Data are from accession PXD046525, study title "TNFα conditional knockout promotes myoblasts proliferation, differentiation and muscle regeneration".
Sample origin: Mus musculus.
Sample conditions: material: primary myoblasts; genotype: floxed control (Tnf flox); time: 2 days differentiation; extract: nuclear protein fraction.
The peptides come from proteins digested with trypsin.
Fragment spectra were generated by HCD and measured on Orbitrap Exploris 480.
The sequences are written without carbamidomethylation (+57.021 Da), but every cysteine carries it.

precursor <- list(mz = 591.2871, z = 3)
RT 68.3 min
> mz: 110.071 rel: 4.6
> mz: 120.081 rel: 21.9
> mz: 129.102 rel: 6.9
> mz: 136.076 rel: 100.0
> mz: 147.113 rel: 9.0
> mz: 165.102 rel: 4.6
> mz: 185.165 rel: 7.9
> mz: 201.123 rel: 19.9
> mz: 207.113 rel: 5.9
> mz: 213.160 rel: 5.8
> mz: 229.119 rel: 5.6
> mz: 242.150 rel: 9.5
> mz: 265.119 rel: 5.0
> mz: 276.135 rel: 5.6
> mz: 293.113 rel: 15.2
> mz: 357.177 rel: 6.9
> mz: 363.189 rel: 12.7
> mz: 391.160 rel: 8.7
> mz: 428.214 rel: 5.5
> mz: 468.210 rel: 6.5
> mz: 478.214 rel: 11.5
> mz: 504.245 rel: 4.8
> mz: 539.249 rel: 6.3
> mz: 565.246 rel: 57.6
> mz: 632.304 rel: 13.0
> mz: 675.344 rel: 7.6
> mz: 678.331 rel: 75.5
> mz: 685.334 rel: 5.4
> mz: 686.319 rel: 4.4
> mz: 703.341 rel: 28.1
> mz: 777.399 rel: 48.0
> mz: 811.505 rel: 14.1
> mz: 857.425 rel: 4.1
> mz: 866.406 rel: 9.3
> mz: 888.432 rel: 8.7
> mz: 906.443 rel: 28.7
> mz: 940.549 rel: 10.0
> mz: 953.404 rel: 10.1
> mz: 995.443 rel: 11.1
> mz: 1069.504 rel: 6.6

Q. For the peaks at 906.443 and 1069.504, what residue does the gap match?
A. A difference of 163.061 is observed; it matches tyrosine (Y), residue mass 163.063.

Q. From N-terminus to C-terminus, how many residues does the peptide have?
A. Number of residues: 16.

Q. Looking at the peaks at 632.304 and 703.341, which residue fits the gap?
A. For a gap of 71.037, the match is alanine (A), with residue mass 71.037.

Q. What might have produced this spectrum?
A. FQDLGAAYEVLSDSEK, 99%

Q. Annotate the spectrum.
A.
| m/z | ion |
|---|---|
| 120.081 | imm F |
| 129.102 | y1-18 |
| 136.076 | imm Y |
| 147.113 | y1 |
| 185.165 | int VL-28 |
| 201.123 | int LS |
| 213.160 | int VL |
| 229.119 | int DL |
| 242.150 | int LGA |
| 265.119 | int YE-28 |
| 276.135 | b2 |
| 293.113 | int YE |
| 357.177 | int QDL |
| 363.189 | y3 |
| 391.160 | b3 |
| 478.214 | y4 |
| 504.245 | b4 |
| 565.246 | y5 |
| 632.304 | b6 |
| 675.344 | a7 |
| 678.331 | y6 |
| 685.334 | b7-18 |
| 686.319 | b7-17 |
| 703.341 | b7 |
| 777.399 | y7 |
| 866.406 | b8 |
| 888.432 | y8-18 |
| 906.443 | y8 |
| 995.443 | b9 |
| 1069.504 | y9 |

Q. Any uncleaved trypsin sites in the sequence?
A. None present.

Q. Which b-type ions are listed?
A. b2, b3, b4, b6, b7, b8 and b9.

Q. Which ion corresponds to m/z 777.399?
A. The ion observed at m/z 777.399 is y7. It represents the last 7 residues (VLSDSEK), charge 1+.